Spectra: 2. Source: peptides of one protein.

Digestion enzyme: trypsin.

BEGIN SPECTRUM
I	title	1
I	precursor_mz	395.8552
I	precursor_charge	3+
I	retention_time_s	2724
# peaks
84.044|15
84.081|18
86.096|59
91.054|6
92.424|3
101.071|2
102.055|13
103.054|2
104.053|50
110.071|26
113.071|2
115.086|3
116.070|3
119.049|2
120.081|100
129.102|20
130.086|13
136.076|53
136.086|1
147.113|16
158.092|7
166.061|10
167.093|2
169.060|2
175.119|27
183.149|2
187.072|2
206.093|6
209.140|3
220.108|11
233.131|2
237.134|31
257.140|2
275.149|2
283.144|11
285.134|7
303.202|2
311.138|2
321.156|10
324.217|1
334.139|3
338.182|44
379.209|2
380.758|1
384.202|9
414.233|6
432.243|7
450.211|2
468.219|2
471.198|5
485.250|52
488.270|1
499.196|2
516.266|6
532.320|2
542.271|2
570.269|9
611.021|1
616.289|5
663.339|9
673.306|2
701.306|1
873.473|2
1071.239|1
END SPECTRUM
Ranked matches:
1. VHFEGMFYR: 99%
Peak labels:
84.044: E-H2O immonium
102.055: E immonium
104.053: M immonium
110.071: H immonium
120.081: F immonium
136.076: Y immonium
158.092: y1-NH3
169.060: int(EG-H2O)
175.119: y1
187.072: int(EG)
209.140: a2
237.134: b2
257.140: int(HF-CO)
283.144: int(FY-CO)
285.134: int(HF)
311.138: int(FY)
321.156: y2-NH3
334.139: int(FEG)
338.182: y2
384.202: b3
468.219: y3-NH3
471.198: int(HFEG)
485.250: y3
542.271: a5
570.269: b5
616.289: y4
673.306: y5
701.306: b6

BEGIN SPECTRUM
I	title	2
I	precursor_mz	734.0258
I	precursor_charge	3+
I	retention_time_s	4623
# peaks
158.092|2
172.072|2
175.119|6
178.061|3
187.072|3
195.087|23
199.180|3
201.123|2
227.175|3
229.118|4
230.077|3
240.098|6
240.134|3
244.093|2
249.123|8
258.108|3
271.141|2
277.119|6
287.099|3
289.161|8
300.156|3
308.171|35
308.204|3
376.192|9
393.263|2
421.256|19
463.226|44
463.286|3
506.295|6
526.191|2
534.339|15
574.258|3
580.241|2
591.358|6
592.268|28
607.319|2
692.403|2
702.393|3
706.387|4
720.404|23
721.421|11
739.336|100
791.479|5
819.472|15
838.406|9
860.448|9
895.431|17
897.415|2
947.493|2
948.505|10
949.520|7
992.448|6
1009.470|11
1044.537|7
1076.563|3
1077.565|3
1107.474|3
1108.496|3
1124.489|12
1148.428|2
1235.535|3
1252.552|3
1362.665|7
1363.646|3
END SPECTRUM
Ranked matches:
1. GHLILGEVEQDNGVFESSGGR: 99%
Peak labels:
158.092: y1-NH3
172.072: int(NG)
175.119: y1
187.072: int(GE)
195.087: b2
199.180: int(LI-CO)
201.123: int(EV-CO)
227.175: int(LI)
229.118: int(EV)
230.077: int(DN)
240.098: int(EQ-H2O)
244.093: int(QD)
249.123: int(FE-CO)
258.108: int(EQ)
271.141: int(NGV)
277.119: int(FE)
287.099: int(DNG)
289.161: y3
300.156: int(LGE)
308.171: b3
376.192: y4
393.263: a4
421.256: b4
463.226: y5
534.339: b5
574.258: y6-H2O
591.358: b6
592.268: y6
692.403: a7
702.393: b7-H2O
720.404: b7
739.336: y7
791.479: a8
819.472: b8
838.406: y8
895.431: y9
948.505: b9
992.448: y10-NH3
1009.470: y10
1076.563: b10
1077.565: b10 iso1
1107.474: y11-NH3
1124.489: y11
1235.535: y12-NH3
1252.552: y12
1362.665: b13

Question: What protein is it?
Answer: Phosphoribosylamine--glycine ligase (purD, O25817, Helicobacter pylori).

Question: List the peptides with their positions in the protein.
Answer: GHLILGEVEQDNGVFESSGGR (357-377), VHFEGMFYR (402-410).

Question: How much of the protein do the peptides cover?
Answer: Coverage = 30/424 residues = 7%.